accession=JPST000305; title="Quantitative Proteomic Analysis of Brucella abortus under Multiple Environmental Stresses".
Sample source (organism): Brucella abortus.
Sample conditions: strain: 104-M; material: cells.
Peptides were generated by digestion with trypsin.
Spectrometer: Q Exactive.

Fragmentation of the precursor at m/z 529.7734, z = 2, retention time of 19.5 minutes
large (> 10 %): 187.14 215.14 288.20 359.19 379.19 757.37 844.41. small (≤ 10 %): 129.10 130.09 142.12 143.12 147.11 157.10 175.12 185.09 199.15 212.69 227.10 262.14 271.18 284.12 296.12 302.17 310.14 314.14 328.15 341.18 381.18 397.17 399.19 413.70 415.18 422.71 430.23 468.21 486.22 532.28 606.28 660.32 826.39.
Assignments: 129.10 y1-H2O; 130.09 y1-NH3; 147.11 y1; 157.10 int(SP-CO); 185.09 int(SP); 187.14 a2; 215.14 b2; 227.10 int(PE); 262.14 y2; 284.12 int(APD); 296.12 int(SPE-H2O); 302.17 b3; 310.14 int(PET-H2O); 314.14 int(SPE); 328.15 int(PET); 341.18 y3-H2O; 359.19 y3; 379.19 y7²⁺; 399.19 int(PETA); 413.70 y8-H2O²⁺; 415.18 int(SPET); 422.71 y8²⁺; 430.23 y4; 660.32 y6; 757.37 y7; 826.39 y8-H2O; 844.41 y8
Assignment: TISPETAPDK, probability 0.99
Molecular formula: C45H75N11O18
Precursor error: +2.9 ppm
Explained intensity: 87%
Cleavages seen: 7 of 9
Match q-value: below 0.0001
Protein: Argininosuccinate synthase (argG, Q57FU2)
Protein's organism: Brucella abortus